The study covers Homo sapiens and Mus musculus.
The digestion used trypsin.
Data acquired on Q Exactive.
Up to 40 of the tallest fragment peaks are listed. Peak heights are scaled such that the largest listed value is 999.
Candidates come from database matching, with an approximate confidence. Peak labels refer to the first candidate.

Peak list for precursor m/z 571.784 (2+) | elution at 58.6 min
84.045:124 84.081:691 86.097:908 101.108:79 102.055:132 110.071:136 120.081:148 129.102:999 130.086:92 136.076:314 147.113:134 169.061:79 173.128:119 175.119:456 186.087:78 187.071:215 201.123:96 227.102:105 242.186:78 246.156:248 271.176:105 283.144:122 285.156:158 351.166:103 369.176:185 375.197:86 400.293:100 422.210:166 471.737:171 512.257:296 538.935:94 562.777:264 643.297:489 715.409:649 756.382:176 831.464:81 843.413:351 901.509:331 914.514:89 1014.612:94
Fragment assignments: 175.119 = y1 | 246.156 = y2 | 375.197 = y3 | 512.257 = y4 | 643.297 = y5 | 756.382 = y6 | 843.413 = y7 | 422.210 = y7^2 | 187.071 = b2 | 169.061 = b2-18 | 369.176 = b4-18 | 102.055 = a1 | 562.777 = p-18^2 | 173.128 = internal LS-28 | 201.123 = internal LS | 84.045 = imm(E-18) | 86.097 = imm(L/I) | 110.071 = imm(H)
Ranked matches:
#1 EGLSIMHEAR [almost certain]
Modified residues: none; Bond coverage: 8 of 9; From protein: Uncharacterized protein KIAA1671 (KIAA1671, Q9BY89); Precursor neutral mass: 1141.553 Da; Order not shown by the fragments: E1-G2